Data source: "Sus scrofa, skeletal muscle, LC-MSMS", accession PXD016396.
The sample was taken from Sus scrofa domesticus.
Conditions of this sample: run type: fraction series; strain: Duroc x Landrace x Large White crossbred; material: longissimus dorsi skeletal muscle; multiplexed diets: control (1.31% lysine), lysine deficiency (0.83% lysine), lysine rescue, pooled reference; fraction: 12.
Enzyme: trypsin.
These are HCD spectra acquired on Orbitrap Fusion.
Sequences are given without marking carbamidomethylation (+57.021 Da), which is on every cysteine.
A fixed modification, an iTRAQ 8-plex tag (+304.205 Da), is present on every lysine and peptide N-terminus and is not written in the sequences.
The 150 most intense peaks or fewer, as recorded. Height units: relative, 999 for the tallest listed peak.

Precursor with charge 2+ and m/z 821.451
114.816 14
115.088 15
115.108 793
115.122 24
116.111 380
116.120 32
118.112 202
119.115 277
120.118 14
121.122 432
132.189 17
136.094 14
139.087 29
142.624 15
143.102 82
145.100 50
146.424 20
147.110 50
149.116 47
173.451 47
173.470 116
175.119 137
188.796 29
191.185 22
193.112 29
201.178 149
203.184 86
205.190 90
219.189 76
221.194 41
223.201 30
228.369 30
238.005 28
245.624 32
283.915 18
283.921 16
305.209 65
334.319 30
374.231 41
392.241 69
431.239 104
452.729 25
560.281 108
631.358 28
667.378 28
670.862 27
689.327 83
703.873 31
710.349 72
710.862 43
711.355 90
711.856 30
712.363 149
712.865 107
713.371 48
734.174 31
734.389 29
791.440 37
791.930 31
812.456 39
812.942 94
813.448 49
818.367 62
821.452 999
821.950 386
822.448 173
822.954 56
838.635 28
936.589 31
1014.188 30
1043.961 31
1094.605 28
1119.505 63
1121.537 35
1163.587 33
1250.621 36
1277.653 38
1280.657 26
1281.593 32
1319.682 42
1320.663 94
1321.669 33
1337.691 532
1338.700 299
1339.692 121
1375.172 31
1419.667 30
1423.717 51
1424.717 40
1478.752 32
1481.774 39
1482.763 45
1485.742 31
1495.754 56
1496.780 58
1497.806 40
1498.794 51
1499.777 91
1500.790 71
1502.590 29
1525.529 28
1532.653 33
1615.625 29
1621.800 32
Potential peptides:
- SKEEEQQR, probability 0.98
Calculated mass: 1640.8943 Da
Intensity explained: 50%
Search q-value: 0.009
Observed mass: 1640.887 Da
Interpreted peaks: 175.119 is y1, 431.239 is y3, 560.281 is y4, 689.327 is y5, 818.367 is y6, 392.241 is b1, 734.389 is b7(2+), 812.456 is prec-H2O(2+), 812.942 is prec-NH3(2+), 821.452 is prec(2+), 115.108 is reporter, 115.122 is reporter, 116.111 is reporter, 116.120 is reporter, 118.112 is reporter, 119.115 is reporter, 120.118 is reporter, 121.122 is reporter, 813.448 is prec-NH3(2+) iso1, 821.950 is prec(2+) iso1, 822.448 is prec(2+) iso2, 822.954 is prec(2+) iso3